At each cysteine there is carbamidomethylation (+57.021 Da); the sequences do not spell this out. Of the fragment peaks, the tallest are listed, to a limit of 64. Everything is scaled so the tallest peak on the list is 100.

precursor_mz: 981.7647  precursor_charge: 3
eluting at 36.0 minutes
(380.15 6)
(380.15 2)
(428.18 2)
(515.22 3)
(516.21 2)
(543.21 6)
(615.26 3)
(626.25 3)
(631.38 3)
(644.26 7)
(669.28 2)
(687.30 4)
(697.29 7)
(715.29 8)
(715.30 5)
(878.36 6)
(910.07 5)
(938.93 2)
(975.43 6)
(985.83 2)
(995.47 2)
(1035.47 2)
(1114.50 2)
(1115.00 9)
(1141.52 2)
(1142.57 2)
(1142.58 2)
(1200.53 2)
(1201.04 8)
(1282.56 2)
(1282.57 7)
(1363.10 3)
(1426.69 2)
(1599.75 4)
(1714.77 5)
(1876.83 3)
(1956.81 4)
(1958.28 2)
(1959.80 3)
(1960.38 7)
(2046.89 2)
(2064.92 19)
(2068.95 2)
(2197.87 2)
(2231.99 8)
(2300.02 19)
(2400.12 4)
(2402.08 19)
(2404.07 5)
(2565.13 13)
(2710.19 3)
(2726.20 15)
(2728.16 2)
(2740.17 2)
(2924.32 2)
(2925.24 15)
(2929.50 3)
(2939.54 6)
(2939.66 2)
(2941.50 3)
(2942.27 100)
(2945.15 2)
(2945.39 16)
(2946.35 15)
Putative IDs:
- TDYYTAYTSYDGDGIDCHVN[Deamidated]GKIEGK, probability 0.85
Modifications: deamidation on N20; Formula: C127H183N31O48S; Share of listed intensity explained: 26%; Cleavages seen: 11 of 25; Observed mass: 2942.272 Da
Marked peaks: 631.38 y6 | 1142.57 y10 | 1599.75 y15 | 1714.77 y16 | 1115.00 y20 2+ | 2300.02 y21 | 1201.04 y22 2+ | 1282.57 y23 2+ | 380.15 b3 | 543.21 b4 | 644.26 b5 | 715.29 b6 | 878.36 b7 | 2197.87 b19 | 2740.17 b24 | 1141.52 y21-H2O 2+ | 2710.19 y24-NH3 | 626.25 b5-H2O | 697.29 b6-H2O | 687.30 a6 | 428.18 int(YYT)

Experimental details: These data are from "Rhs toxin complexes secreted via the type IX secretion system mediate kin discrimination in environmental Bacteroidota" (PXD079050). This one is from Chryseobacterium nematophagum. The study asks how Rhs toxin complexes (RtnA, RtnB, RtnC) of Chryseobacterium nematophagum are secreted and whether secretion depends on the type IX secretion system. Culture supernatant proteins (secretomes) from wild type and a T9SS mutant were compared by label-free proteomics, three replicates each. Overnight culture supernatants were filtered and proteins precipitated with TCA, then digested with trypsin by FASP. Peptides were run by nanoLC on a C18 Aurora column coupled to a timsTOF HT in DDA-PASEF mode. Conditions of this sample: material: culture supernatant (secreted proteins); time: overnight culture; extract: TCA precipitation. Protease for the digest: trypsin. Data were collected on timsTOF HT.